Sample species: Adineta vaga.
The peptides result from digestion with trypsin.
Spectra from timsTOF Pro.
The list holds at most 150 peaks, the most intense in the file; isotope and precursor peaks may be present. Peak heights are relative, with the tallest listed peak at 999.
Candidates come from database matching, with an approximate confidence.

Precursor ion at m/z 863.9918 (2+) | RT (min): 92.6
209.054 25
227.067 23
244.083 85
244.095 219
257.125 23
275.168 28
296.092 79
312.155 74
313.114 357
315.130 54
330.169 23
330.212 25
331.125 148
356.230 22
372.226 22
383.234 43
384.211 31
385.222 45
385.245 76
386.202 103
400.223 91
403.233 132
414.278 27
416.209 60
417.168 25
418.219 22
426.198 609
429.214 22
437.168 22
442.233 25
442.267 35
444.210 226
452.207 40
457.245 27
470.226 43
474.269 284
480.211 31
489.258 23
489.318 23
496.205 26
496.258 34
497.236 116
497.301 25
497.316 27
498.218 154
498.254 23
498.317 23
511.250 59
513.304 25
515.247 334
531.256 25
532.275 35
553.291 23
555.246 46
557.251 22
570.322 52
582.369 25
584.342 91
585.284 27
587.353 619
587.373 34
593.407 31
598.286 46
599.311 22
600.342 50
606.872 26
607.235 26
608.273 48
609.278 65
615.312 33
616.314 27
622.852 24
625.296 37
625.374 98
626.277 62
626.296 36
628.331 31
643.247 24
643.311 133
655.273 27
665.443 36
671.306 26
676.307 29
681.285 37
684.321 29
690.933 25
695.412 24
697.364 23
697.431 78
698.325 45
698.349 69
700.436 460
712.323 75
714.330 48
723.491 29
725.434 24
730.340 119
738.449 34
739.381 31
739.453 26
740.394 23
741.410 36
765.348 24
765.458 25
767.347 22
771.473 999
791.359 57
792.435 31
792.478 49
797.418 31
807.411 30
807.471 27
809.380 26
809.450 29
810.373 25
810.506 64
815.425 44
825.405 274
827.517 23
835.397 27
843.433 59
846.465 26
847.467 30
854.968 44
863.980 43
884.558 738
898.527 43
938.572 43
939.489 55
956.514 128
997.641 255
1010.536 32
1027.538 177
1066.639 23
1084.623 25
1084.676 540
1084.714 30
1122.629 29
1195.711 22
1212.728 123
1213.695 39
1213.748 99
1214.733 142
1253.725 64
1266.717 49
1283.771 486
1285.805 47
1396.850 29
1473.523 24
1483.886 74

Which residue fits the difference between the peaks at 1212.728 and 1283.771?
Gap: 71.043 | Match: alanine (A) | Residue mass: 71.037

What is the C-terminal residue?
K = lysine.

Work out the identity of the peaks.
y2 +QK at 275.168 | y3 +Q at 403.233 | y4 +A at 474.269 | y5 +L at 587.353 | y6 +I at 700.436 | y7 +A at 771.473 | y8 +I at 884.558 | y9 +L at 997.641 | y10 +S at 1084.676 | y11 +Q at 1212.728 | y11++ at 606.872 | y12 +A at 1283.771 | y13 +I at 1396.850 | y14 +S at 1483.886 | b2 +NE at 244.095 | b3 +S at 331.125 | b4 +I at 444.210 | b5 +A at 515.247 | b6 +Q at 643.311 | b7 +S at 730.340 | b8 +L at 843.433 | b9 +I at 956.514 | b10 +A at 1027.538 | b12 +IL at 1253.725 | y3-H2O at 385.222 | y3-NH3 at 386.202 | y4-NH3 at 457.245 | y5-NH3 at 570.322 | y11-NH3 at 1195.711 | b2-NH3 at 227.067 | b3-H2O at 313.114 | b4-H2O at 426.198 | b5-H2O at 497.236 | b5-NH3 at 498.218 | b6-H2O at 625.296 | b6-NH3 at 626.277 | b7-H2O at 712.323 | b8-H2O at 825.405 | b9-NH3 at 939.489 | b11-H2O at 1122.629 | a6 at 615.312 | a8 at 815.425 | int QQ at 257.125 | int ESI-H2O at 312.155 | int ESI at 330.169 | int SLIA at 385.245 | int SIAQ at 400.223 | int QSLI at 442.267 | a6 13C at 616.314

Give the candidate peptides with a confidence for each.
{"NESIAQSLIAILAQQK": "99%"}

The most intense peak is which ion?
The m/z 771.473 peak is y7, meaning the last 7 residues (AILAQQK), charge 1+.